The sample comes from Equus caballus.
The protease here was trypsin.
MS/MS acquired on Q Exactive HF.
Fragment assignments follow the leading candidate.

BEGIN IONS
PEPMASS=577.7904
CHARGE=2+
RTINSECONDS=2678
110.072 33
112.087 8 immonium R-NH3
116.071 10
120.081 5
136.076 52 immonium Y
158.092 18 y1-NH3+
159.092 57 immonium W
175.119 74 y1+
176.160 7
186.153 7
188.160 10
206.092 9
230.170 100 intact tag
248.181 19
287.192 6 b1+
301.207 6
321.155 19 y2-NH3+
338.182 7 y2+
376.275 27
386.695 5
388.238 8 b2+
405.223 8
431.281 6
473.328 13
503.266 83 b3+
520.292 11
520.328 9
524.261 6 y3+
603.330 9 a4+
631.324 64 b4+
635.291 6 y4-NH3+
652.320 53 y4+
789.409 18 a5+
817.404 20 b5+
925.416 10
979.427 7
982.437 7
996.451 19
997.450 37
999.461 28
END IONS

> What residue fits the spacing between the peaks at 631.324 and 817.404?
Difference 186.080, in line with tryptophan (W) (residue mass 186.079).

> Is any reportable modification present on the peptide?
Yes, report a TMT 6/10/11-plex tag on the N-terminus.

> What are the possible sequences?
[+229.1629]-GTDQWYR
Assignment confidence: 99%

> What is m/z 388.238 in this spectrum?
m/z 388.238 is b2+: the first 2 residues (GT), charge 1+.